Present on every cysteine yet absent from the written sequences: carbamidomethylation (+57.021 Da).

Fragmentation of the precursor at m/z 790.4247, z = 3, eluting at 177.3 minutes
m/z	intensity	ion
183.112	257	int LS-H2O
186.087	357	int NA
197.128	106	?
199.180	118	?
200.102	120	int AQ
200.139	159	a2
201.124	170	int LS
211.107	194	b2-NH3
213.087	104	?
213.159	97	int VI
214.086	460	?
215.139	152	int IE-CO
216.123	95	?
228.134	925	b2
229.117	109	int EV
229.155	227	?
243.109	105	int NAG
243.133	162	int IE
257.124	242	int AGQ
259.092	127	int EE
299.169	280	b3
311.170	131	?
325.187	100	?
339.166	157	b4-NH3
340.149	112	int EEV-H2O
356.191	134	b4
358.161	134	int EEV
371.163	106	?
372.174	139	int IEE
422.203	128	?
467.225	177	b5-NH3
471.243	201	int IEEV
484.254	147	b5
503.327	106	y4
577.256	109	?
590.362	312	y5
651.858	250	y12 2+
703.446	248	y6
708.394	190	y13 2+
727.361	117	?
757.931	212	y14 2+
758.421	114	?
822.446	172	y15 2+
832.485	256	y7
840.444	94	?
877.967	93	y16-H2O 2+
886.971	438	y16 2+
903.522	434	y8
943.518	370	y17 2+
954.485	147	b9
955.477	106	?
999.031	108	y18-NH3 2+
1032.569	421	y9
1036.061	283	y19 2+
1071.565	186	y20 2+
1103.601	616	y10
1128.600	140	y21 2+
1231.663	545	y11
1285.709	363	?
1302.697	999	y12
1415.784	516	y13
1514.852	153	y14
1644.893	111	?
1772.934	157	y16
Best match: INAGQIEEVIAQAEAELSLSRK
Chance of being right: 99%
Mass error: -3.2 ppm
Intensity explained: 82%
Backbone bonds with an ion: 18 of 21
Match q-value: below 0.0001
Protein's organism: Danio rerio

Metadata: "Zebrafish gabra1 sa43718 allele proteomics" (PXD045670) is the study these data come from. Source species: Danio rerio. Proteomics of whole brain homogenates from zebrafish larvae carrying the gabra1 sa43718 nonsense allele compared with wildtype siblings. Pools of nine brains per genotype with two biological replicates were analysed to find proteins with abnormal expression after loss of gabra1 function. Experimental condition: material: whole brain homogenate. The digestion used trypsin. The data come from Q Exactive.